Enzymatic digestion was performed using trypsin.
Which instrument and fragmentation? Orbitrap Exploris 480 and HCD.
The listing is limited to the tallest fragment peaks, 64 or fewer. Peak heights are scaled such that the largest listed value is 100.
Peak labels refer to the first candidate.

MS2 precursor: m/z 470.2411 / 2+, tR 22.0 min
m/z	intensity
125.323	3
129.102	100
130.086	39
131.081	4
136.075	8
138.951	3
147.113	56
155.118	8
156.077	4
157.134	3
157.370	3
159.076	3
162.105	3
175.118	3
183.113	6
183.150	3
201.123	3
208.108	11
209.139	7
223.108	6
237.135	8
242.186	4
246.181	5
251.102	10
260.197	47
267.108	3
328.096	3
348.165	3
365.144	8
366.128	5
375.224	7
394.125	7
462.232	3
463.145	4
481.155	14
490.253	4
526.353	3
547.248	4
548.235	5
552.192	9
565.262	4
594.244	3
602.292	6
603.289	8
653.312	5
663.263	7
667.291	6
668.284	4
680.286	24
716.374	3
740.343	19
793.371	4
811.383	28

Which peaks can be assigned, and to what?
147.113 y1 +K | 260.197 y2 +I | 375.224 y3 +D | 490.253 y4 +D | 653.312 y5 +Y | 740.343 y6 +S | 811.383 y7 +A | 565.262 b5 | 680.286 b6 +D | 793.371 b7 +I | 129.102 y1-H2O | 130.086 y1-NH3 | 242.186 y2-H2O | 183.113 b2-NH3 | 547.248 b5-H2O | 548.235 b5-NH3 | 663.263 b6-NH3 | 131.081 internal AS-CO | 159.076 internal AS | 223.108 internal SY-CO | 251.102 internal SY | 366.128 internal SYD | 394.125 internal YDD | 481.155 internal SYDD | 136.075 Imm-Y

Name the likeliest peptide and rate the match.
KASYDDIK
ID confidence: 99%
Not ruled out: none